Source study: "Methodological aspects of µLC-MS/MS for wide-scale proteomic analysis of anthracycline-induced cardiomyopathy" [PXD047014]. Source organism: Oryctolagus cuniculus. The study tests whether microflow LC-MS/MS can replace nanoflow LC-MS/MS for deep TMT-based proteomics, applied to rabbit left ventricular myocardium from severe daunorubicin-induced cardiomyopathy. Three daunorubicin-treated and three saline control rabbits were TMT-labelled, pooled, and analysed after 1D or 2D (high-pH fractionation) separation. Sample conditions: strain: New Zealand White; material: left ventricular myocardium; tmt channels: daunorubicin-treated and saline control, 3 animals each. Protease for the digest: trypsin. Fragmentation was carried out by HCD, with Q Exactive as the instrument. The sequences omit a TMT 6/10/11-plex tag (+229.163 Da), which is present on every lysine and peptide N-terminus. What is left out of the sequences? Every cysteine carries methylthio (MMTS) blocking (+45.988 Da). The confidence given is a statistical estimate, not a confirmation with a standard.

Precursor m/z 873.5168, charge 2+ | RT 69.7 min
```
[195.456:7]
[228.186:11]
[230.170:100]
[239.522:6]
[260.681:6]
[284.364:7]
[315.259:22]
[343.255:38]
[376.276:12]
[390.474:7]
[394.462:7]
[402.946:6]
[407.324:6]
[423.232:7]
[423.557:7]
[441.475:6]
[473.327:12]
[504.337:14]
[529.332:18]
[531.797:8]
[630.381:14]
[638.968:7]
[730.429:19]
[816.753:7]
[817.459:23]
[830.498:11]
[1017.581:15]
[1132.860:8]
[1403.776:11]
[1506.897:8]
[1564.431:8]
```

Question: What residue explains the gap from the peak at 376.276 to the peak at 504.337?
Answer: The match is glutamine (Q): gap 128.061, residue mass 128.059.

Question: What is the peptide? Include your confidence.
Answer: IWTVTVSPEQK (99%)

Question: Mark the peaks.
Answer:
230.170	cleaved tag
315.259	a1
343.255	b1
376.276	y1
504.337	y2
529.332	b2
630.381	b3
730.429	y4
817.459	y5
830.498	b5
1017.581	y7
1403.776	y10

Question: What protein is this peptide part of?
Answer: (Lyso)-N-acylphosphatidylethanolamine lipase (ABHD4, G1T725), residues 69 to 79.

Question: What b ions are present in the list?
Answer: b1, b2, b3 and b5.

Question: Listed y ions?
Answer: y1, y2, y4, y5, y7 and y10.

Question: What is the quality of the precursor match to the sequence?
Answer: Taking 873.5137 as the calculated m/z, the error equals +3.5 ppm.